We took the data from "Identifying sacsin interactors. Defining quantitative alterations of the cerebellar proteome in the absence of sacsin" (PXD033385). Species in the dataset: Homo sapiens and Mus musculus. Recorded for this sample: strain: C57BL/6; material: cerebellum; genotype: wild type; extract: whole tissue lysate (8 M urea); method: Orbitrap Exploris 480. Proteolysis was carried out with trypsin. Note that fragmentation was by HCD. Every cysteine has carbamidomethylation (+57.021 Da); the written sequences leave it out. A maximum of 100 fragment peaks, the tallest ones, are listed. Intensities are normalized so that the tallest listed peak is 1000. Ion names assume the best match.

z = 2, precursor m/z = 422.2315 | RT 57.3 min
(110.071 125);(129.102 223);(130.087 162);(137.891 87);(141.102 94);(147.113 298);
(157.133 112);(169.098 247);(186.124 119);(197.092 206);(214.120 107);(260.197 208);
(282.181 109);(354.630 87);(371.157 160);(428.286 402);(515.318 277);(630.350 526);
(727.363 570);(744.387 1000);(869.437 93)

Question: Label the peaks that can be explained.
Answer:
mz,ion
147.11,y1 +K
260.20,y2 +L
428.29,y4 +PA
515.32,y5 +S
630.35,y6 +D
744.39,y7 +N
214.12,b2 +VN
129.10,y1-H2O
130.09,y1-NH3
727.36,y7-NH3
197.09,b2-NH3
186.12,a2
141.10,internal PA-CO
169.10,internal PA
282.18,internal PAL
371.16,internal DSPA

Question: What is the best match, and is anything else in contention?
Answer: VNDSPALK 99%